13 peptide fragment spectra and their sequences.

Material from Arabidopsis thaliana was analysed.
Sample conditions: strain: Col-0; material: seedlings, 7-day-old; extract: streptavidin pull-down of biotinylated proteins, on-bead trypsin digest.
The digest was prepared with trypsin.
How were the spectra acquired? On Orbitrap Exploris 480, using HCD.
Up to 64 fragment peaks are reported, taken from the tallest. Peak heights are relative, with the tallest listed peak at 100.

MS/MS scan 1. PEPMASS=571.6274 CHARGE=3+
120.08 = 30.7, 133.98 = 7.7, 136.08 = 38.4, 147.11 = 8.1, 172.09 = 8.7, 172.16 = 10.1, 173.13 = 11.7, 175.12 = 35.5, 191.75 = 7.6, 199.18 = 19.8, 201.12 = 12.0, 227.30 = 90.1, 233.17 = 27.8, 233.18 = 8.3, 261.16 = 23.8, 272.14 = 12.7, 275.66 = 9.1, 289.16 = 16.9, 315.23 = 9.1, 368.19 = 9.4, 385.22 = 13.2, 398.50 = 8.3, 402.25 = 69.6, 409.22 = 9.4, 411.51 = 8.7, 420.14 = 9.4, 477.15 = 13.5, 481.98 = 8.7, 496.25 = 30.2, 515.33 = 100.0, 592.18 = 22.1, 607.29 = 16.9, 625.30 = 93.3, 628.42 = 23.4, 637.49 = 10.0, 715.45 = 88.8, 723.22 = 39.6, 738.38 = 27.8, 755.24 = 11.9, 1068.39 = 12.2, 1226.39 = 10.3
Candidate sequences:
* FLMLNLNEIESSFR, probability 90%
Modifications: none
Chemical formula: C77H121N19O23S
Error: +0.0 ppm
Peak labels: 175.12 -> y1, 409.22 -> y3, 496.25 -> y4, 625.30 -> y5, 738.38 -> y6, 261.16 -> b2, 607.29 -> y5-H2O, 233.17 -> a2, 120.08 -> imm(F)

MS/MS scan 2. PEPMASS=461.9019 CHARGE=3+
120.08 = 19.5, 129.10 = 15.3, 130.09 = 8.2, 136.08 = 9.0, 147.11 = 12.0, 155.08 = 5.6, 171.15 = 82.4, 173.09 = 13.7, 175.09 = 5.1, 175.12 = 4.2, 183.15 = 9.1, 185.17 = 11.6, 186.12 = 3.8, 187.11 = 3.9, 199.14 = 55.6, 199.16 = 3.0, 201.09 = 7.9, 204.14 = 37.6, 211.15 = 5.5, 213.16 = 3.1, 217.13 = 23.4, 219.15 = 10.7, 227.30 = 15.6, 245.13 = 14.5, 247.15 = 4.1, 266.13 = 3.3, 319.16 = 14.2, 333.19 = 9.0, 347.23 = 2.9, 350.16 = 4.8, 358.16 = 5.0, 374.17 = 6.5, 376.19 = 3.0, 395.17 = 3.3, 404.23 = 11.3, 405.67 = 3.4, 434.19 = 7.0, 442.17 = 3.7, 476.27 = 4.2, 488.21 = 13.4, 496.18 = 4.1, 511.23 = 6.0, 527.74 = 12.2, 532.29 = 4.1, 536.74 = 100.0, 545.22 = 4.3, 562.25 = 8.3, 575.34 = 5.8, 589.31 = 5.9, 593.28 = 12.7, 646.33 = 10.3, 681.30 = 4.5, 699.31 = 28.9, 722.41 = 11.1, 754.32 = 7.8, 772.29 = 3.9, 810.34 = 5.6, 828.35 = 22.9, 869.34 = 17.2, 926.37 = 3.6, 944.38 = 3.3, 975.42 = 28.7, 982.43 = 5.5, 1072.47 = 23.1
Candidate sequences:
* VVLPFEHQDDGK, probability 99%
Modifications: none
Chemical formula: C62H94N16O20
Error: +0.6 ppm
Peak labels: 147.11 -> y1, 204.14 -> y2, 319.16 -> y3, 434.19 -> y4, 562.25 -> y5, 699.31 -> y6, 350.16 -> y6^2, 828.35 -> y7, 975.42 -> y8, 488.21 -> y8^2, 1072.47 -> y9, 536.74 -> y9^2, 358.16 -> y9^3, 593.28 -> y10^2, 199.14 -> b2, 129.10 -> y1-H2O, 130.09 -> y1-NH3, 186.12 -> y2-H2O, 187.11 -> y2-NH3, 545.22 -> y5-NH3, 681.30 -> y6-H2O, 810.34 -> y7-H2O, 405.67 -> y7-H2O^2, 527.74 -> y9-H2O^2, 171.15 -> a2, 183.15 -> int(LP-CO), 185.17 -> int(VL-CO), 211.15 -> int(LP), 213.16 -> int(VL), 217.13 -> int(PF-CO), 245.13 -> int(PF), 266.13 -> int(HQ), 374.17 -> int(PFE), 395.17 -> int(EHQ), 496.18 -> int(HQDD), 511.23 -> int(PFEH), 754.32 -> int(PFEHQD), 120.08 -> imm(F)

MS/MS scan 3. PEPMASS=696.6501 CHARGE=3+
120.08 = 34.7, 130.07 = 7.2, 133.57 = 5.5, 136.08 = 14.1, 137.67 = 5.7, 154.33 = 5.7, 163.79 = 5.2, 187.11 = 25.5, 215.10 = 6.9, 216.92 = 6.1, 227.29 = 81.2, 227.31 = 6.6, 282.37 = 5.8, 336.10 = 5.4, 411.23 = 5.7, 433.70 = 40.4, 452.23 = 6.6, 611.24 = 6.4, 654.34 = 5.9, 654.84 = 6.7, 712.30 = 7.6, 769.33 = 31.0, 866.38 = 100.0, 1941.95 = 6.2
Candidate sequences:
* DVSMEETLGFIPGMENYR, probability 90%
Modifications: none
Chemical formula: C90H138N22O31S2
Error: -2.6 ppm
Peak labels: 452.23 -> y3, 712.30 -> y5, 769.33 -> y6, 866.38 -> y7, 433.70 -> y7^2, 215.10 -> b2, 187.11 -> a2, 120.08 -> imm(F), 136.08 -> imm(Y)

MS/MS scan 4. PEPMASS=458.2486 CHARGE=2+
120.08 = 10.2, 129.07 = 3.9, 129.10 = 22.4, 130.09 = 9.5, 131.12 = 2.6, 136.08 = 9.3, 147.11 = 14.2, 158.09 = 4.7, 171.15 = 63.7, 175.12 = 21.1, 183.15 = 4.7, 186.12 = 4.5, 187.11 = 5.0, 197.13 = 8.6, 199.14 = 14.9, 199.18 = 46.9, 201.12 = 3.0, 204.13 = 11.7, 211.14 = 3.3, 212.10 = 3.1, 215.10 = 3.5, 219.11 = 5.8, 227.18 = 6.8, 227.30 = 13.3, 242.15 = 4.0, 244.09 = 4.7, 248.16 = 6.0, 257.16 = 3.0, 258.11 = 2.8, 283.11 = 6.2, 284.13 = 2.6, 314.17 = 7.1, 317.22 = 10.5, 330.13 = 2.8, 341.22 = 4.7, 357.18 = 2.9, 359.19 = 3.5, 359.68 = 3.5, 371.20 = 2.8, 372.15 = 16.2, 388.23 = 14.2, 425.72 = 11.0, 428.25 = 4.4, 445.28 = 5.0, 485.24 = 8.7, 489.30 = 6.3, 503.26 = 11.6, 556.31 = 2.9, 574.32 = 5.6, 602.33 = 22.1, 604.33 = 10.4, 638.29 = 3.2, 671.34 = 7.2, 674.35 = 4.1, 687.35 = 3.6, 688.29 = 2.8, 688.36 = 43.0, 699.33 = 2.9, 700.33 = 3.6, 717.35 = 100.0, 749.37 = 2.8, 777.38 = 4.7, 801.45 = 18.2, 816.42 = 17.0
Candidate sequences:
* VVDVDNVR, probability 99%
Modifications: none
Chemical formula: C38H66N12O14
Error: +0.5 ppm
Peak labels: 175.12 -> y1, 388.23 -> y3, 503.26 -> y4, 602.33 -> y5, 717.35 -> y6, 816.42 -> y7, 199.14 -> b2, 314.17 -> b3, 158.09 -> y1-NH3, 257.16 -> y2-NH3, 700.33 -> y6-NH3, 171.15 -> a2, 187.11 -> int(VD-CO), 215.10 -> int(VD), 330.13 -> int(DVD)

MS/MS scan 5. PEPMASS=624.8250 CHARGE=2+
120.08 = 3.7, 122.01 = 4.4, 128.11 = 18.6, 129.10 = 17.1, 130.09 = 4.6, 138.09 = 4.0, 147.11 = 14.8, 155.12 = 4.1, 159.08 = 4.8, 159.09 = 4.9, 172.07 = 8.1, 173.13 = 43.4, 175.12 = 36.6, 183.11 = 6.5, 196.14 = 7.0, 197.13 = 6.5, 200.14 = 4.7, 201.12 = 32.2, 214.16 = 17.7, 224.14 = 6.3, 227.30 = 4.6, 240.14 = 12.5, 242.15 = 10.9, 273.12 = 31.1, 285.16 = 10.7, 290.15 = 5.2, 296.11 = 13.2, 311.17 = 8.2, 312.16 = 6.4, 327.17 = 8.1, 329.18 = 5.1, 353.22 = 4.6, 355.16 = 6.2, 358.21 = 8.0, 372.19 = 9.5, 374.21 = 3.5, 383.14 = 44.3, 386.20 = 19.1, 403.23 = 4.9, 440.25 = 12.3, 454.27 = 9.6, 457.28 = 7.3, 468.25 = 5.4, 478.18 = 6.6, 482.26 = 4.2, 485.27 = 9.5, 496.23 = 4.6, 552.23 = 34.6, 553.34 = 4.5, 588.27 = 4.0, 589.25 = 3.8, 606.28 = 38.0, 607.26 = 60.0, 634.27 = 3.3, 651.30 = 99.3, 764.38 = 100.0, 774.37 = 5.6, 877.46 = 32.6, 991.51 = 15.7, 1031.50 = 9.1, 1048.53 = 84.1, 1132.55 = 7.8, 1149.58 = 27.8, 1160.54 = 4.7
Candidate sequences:
* VTGNLIVC[+45.9877]IDR, probability 99%
Modifications: methylthio (MMTS) blocking on C8
Chemical formula: C52H93N15O16S2
Error: -0.9 ppm
Peak labels: 175.12 -> y1, 290.15 -> y2, 403.23 -> y3, 552.23 -> y4, 651.30 -> y5, 764.38 -> y6, 877.46 -> y7, 991.51 -> y8, 1048.53 -> y9, 1149.58 -> y10, 201.12 -> b2, 372.19 -> b4, 485.27 -> b5, 273.12 -> y2-NH3, 386.20 -> y3-NH3, 634.27 -> y5-NH3, 1031.50 -> y9-NH3, 1132.55 -> y10-NH3, 183.11 -> b2-H2O, 240.14 -> b3-H2O, 355.16 -> b4-NH3, 468.25 -> b5-NH3, 173.13 -> a2, 457.28 -> a5, 159.08 -> int(TG), 172.07 -> int(GN), 285.16 -> int(GNL)

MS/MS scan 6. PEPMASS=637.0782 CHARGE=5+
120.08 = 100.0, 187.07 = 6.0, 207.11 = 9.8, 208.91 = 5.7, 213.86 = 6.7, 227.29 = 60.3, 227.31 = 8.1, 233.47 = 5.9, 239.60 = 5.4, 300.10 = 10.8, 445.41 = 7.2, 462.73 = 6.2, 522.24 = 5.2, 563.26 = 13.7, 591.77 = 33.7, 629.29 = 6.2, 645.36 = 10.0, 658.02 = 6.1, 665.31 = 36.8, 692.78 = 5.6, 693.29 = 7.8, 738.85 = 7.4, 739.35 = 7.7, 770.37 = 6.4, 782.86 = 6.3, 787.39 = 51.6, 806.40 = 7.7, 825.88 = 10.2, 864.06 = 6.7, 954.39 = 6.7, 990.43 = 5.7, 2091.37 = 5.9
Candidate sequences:
* EGMGGGGGGHDPFDIFSSFFGSGGHPFGSHSR, probability 90%
Modifications: none
Chemical formula: C140H189N41O44S
Error: +0.4 ppm
From protein: Chaperone protein dnaJ 2 (ATJ2, P42825)
Protein positions: 81-112
Peak labels: 787.39 -> y7, 462.73 -> y8^2, 563.26 -> y11^2, 591.77 -> y12^2, 665.31 -> y13^2, 738.85 -> y14^2, 825.88 -> y16^2, 187.07 -> b2, 692.78 -> b15^2, 300.10 -> b3-H2O, 120.08 -> imm(F), 739.35 -> y14^2 iso1

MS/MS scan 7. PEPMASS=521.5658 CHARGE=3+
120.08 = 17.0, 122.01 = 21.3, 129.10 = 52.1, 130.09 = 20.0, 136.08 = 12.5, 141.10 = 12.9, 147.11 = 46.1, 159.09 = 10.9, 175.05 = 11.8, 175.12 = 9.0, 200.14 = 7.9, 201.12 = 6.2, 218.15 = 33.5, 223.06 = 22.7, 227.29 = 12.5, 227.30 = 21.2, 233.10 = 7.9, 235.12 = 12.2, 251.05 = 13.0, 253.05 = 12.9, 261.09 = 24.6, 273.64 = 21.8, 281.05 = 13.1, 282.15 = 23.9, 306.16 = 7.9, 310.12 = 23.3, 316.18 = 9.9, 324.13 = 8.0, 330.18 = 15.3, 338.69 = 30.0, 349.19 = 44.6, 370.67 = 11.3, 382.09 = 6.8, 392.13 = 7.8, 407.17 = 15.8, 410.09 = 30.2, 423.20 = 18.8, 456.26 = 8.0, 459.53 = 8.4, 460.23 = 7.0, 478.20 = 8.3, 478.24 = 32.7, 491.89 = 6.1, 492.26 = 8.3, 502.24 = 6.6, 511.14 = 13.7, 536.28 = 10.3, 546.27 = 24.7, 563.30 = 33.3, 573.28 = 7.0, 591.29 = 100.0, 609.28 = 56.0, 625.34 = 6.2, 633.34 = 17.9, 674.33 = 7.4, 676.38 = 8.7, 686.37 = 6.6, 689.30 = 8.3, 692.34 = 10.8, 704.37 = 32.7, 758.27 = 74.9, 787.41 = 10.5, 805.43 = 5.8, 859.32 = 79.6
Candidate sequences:
* APHGDLLTC[+45.9877]MEMAK, probability 99%
Modifications: methylthio (MMTS) blocking on C9
Chemical formula: C64H107N17O20S4
Error: -0.3 ppm
Peak labels: 147.11 -> y1, 218.15 -> y2, 349.19 -> y3, 478.24 -> y4, 609.28 -> y5, 758.27 -> y6, 859.32 -> y7, 306.16 -> b3, 591.29 -> b6, 704.37 -> b7, 805.43 -> b8, 129.10 -> y1-H2O, 130.09 -> y1-NH3, 200.14 -> y2-H2O, 201.12 -> y2-NH3, 460.23 -> y4-H2O, 573.28 -> b6-H2O, 686.37 -> b7-H2O, 787.41 -> b8-H2O, 141.10 -> a2, 563.30 -> a6, 676.38 -> a7, 223.06 -> int(TC[+45.9877]-CO), 233.10 -> int(ME-CO), 235.12 -> int(PH), 251.05 -> int(TC[+45.9877]), 253.05 -> int(C[+45.9877]M-CO), 261.09 -> int(ME), 281.05 -> int(C[+45.9877]M), 310.12 -> int(HGD), 382.09 -> int(TC[+45.9877]M), 392.13 -> int(MEM), 407.17 -> int(PHGD), 410.09 -> int(C[+45.9877]ME), 423.20 -> int(HGDL), 511.14 -> int(TC[+45.9877]ME), 633.34 -> int(PHGDLL)

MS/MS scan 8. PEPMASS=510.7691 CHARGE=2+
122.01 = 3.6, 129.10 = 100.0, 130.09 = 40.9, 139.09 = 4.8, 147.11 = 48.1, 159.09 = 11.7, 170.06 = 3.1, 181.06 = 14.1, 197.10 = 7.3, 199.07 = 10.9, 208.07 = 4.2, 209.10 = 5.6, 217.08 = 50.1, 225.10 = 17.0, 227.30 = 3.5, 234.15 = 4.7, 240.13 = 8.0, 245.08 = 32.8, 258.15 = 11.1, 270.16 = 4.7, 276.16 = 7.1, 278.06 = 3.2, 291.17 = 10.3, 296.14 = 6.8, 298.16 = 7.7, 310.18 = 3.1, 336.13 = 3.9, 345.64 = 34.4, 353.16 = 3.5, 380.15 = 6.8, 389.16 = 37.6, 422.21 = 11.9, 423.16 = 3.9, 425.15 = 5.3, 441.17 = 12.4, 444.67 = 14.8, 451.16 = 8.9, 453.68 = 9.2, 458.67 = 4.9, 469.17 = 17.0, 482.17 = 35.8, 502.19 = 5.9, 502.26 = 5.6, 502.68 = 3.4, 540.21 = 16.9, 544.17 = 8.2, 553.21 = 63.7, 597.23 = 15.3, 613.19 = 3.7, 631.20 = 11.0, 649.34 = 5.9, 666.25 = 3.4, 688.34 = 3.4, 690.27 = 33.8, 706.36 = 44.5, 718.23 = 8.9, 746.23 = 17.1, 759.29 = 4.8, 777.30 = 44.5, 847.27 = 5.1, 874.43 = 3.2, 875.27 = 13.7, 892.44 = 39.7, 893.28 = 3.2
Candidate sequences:
* KWGGGIMGSK, probability 99%
Modifications: none
Chemical formula: C45H73N13O12S
Error: +1.4 ppm
Peak labels: 147.11 -> y1, 234.15 -> y2, 291.17 -> y3, 422.21 -> y4, 649.34 -> y7, 706.36 -> y8, 892.44 -> y9, 874.43 -> b9, 129.10 -> y1-H2O, 130.09 -> y1-NH3, 688.34 -> y8-H2O, 298.16 -> b2-NH3, 502.26 -> prec-NH3^2, 159.09 -> imm(W)

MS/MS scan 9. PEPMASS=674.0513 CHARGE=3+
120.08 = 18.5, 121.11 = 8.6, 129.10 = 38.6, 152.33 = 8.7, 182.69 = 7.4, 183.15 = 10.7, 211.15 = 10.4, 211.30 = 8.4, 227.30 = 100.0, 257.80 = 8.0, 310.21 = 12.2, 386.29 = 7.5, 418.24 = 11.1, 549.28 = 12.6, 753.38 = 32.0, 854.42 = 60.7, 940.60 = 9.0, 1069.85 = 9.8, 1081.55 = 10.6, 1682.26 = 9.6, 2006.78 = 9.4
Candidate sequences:
* KIPLVFLQNITGFMVGSR, probability 90%
Modifications: none
Chemical formula: C94H154N24O23S
Error: -0.9 ppm
Peak labels: 418.24 -> y4, 549.28 -> y5, 753.38 -> y7, 854.42 -> y8, 1081.55 -> y10, 310.21 -> int(PLV), 120.08 -> imm(F)

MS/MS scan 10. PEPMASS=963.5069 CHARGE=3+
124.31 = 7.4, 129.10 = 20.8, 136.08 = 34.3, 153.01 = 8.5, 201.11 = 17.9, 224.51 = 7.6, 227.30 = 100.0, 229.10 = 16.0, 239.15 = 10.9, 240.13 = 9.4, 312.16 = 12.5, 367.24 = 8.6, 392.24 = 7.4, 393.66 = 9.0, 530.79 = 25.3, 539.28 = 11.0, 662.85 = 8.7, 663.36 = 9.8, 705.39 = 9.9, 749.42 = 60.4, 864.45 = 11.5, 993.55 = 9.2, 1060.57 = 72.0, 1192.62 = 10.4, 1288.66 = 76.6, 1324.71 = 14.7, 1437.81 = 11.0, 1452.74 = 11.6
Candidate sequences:
* QKPGVIINMGSAAGLYPMPVDPIYAASK, probability 90%
Modifications: none
Chemical formula: C131H210N32O37S2
Error: +0.4 ppm
From protein: ARP protein (REF) (NQR, F4I3C3)
Protein positions: 145-172
Peak labels: 539.28 -> y5, 749.42 -> y7, 864.45 -> y8, 1060.57 -> y10, 530.79 -> y10^2, 1288.66 -> y12, 1324.71 -> b14, 662.85 -> b14^2, 1437.81 -> b15, 129.10 -> y1-H2O, 239.15 -> b2-H2O, 240.13 -> b2-NH3, 201.11 -> int(PM-CO), 229.10 -> int(PM), 312.16 -> int(PVD), 367.24 -> int(PGVI), 136.08 -> imm(Y), 663.36 -> b14^2 iso1

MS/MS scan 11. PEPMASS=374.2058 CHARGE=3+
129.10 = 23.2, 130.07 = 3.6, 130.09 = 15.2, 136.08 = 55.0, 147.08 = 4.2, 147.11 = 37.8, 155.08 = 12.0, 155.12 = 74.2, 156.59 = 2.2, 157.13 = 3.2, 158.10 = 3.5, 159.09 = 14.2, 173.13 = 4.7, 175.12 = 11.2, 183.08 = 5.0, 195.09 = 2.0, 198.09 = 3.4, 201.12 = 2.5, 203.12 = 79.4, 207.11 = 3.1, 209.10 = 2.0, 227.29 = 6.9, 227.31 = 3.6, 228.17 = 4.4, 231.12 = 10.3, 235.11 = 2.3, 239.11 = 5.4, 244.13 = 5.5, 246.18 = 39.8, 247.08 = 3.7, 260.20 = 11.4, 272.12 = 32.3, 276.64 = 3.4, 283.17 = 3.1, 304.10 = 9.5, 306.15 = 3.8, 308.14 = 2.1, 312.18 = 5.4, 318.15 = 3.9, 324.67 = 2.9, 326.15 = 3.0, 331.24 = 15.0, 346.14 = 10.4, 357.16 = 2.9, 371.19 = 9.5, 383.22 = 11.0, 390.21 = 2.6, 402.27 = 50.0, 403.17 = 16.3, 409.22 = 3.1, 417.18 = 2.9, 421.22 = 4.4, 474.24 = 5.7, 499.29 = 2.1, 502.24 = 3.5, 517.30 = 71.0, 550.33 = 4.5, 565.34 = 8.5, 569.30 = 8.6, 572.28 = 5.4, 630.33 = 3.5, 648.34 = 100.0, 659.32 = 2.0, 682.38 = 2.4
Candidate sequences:
* THSILWAHR, probability 90%
Modifications: none
Chemical formula: C51H77N17O12
Error: +1.6 ppm
Peak labels: 175.12 -> y1, 312.18 -> y2, 156.59 -> y2^2, 383.22 -> y3, 569.30 -> y4, 682.38 -> y5, 239.11 -> b2, 326.15 -> b3, 276.64 -> y4-NH3^2, 308.14 -> b3-H2O, 421.22 -> b4-H2O, 159.09 -> imm(W)

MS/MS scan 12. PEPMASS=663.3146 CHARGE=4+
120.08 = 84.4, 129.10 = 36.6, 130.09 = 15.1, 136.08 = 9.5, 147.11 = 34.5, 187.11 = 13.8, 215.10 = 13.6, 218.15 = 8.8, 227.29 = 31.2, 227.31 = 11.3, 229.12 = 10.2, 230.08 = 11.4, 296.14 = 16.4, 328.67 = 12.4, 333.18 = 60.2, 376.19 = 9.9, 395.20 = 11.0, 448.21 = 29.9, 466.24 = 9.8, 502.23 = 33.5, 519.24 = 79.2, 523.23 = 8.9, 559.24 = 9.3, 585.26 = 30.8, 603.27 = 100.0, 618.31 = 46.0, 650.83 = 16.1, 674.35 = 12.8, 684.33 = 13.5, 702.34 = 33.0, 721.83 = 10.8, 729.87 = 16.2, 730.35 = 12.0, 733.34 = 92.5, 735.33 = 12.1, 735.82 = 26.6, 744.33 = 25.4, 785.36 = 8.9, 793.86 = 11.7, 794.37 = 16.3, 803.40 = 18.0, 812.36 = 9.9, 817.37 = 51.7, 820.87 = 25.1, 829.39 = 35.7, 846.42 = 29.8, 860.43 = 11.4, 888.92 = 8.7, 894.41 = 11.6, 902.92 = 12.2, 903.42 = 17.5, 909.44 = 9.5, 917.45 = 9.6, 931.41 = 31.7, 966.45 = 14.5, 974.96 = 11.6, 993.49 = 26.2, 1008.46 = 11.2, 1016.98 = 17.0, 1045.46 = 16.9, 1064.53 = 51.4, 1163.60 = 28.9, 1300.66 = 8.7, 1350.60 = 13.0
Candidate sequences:
* ERTDTVDNNFSAHVAFLDVADGEK, probability 99%
Modifications: none
Chemical formula: C113H172N32O42
Error: -0.5 ppm
Peak labels: 147.11 -> y1, 333.18 -> y3, 448.21 -> y4, 519.24 -> y5, 618.31 -> y6, 733.34 -> y7, 846.42 -> y8, 993.49 -> y9, 1064.53 -> y10, 1163.60 -> y11, 1300.66 -> y12, 650.83 -> y12^2, 729.87 -> y14^2, 803.40 -> y15^2, 860.43 -> y16^2, 917.45 -> y17^2, 974.96 -> y18^2, 502.23 -> b4, 603.27 -> b5, 702.34 -> b6, 817.37 -> b7, 931.41 -> b8, 1045.46 -> b9, 523.23 -> b9^2, 1350.60 -> b12, 744.33 -> b13^2, 793.86 -> b14^2, 829.39 -> b15^2, 902.92 -> b16^2, 1016.98 -> b18^2, 129.10 -> y1-H2O, 130.09 -> y1-NH3, 966.45 -> y18-NH3^2, 585.26 -> b5-H2O, 684.33 -> b6-H2O, 735.33 -> b13-H2O^2, 735.82 -> b13-NH3^2, 785.36 -> b14-NH3^2, 820.87 -> b15-NH3^2, 894.41 -> b16-NH3^2, 1008.46 -> b18-NH3^2, 674.35 -> a6, 903.42 -> a8, 187.11 -> int(VD-CO), 215.10 -> int(VD), 229.12 -> int(LD), 230.08 -> int(DN), 296.14 -> int(SAH), 376.19 -> int(FLD), 395.20 -> int(SAHV), 120.08 -> imm(F), 794.37 -> b14^2 iso1

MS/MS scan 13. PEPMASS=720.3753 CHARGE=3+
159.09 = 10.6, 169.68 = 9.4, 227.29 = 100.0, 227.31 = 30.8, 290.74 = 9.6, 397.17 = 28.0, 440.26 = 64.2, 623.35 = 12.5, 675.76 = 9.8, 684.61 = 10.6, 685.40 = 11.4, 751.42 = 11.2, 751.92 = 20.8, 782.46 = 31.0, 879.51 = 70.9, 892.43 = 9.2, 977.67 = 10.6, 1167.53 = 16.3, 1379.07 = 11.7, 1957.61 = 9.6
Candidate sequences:
* GGEWLDPPSDILPPNSLPVR, probability 90%
Modifications: none
Chemical formula: C98H151N25O30
Error: -0.8 ppm
Peak labels: 685.40 -> y6, 782.46 -> y7, 879.51 -> y8, 440.26 -> y8^2, 751.42 -> y14^2, 1167.53 -> b11, 397.17 -> int(DPPS), 623.35 -> int(PPSDIL), 159.09 -> imm(W)